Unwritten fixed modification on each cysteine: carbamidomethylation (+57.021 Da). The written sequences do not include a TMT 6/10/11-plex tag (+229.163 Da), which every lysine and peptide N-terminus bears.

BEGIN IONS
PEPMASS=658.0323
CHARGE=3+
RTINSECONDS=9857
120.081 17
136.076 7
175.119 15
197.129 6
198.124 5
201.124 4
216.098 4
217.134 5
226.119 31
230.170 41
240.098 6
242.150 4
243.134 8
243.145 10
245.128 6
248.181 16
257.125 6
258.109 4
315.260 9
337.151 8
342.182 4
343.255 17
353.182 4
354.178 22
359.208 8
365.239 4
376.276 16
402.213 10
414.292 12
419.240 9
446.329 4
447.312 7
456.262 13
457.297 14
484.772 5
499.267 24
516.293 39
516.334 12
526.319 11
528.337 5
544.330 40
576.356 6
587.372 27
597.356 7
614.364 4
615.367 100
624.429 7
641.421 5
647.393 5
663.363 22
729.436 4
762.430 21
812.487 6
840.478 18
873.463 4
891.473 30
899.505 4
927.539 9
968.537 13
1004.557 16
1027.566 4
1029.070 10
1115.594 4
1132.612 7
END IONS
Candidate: INSAPQQIEVFPPFR (0.99)
Chemical formula: C89[13C]4H143N22[15N]O24 | Error: -1.5 ppm | Intensity explained: 75% | Cleavages seen: 12 of 14 | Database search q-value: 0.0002 | Taxon: Homo sapiens | Residues whose order the peaks leave open: P5-Q6, P13-F14
Peak labels: 120.081 imm(F); 175.119 y1; 198.124 int. PQ-CO; 217.134 int. FP-CO; 226.119 int. PQ; 230.170 tag ion; 242.150 int. QI; 243.134 int. IE; 245.128 int. FP; 257.125 int. QQ; 315.260 a1; 342.182 int. FPP; 343.255 b1; 354.178 int. PQQ; 402.213 y3-NH3; 419.240 y3; 457.297 b2; 499.267 y4-NH3; 516.293 y4; 516.334 a3; 526.319 b3-H2O; 544.330 b3; 587.372 a4; 597.356 b4-H2O; 615.367 b4; 663.363 y5; 762.430 y6; 812.487 a6; 840.478 b6; 873.463 y7-H2O; 891.473 y7; 968.537 b7; 1004.557 y8; 1115.594 y9-NH3; 1132.612 y9

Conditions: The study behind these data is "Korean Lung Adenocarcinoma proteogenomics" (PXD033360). Species of origin: Homo sapiens. The sample: material: lung tissue; clinical group: never-smoker lung adenocarcinoma without EGFR or ALK alteration; extract: tryptic peptides, high-pH reversed-phase fraction, global proteome; fraction: 9. Peptides were generated by digestion with trypsin. MS2 spectra: HCD, acquired on Q Exactive.